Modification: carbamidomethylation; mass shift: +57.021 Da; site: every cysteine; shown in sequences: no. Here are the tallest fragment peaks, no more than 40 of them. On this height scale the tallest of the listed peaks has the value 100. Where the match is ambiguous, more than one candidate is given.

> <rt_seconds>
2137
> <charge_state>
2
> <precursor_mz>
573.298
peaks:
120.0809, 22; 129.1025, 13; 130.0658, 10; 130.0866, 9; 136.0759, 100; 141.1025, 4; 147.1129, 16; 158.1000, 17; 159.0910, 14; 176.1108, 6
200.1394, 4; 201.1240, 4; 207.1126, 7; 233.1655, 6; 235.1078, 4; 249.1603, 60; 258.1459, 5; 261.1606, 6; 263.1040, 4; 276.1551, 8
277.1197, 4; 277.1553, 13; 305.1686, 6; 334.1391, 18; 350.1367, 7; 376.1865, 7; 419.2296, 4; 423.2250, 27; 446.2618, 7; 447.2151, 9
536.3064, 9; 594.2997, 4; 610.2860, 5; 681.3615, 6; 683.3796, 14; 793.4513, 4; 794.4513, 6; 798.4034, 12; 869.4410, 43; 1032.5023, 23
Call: IYADFLFEK
Posterior probability: 99%
Modifications: none
Formula: C57H80N10O15
Calculated mass: 1144.5805 Da
Share of listed intensity explained: 81%
Bonds covered: 8 of 8
Neutral mass: 1144.581 Da
Stretches of unproven order: none
Explained peaks: immonium F 120.0809 | y1-18 129.1025 | y1-17 130.0866 | immonium Y 136.0759 | y1 147.1129 | int. YA-28 207.1126 | int. FL-28 233.1655 | int. YA 235.1078 | a2 249.1603 | y2-18 258.1459 | int. FL 261.1606 | int. DF 263.1040 | y2 276.1551 | int. FE 277.1197 | b2 277.1553 | int. ADF 334.1391 | int. YAD 350.1367 | int. DFL 376.1865 | y3 423.2250 | y4 536.3064 | b5 610.2860 | y5 683.3796 | y6 798.4034 | y7 869.4410 | y8 1032.5023

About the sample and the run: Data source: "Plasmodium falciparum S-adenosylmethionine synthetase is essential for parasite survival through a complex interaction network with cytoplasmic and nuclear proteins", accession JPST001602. Digestion of the proteins employed trypsin. Peptide fragmentation: HCD.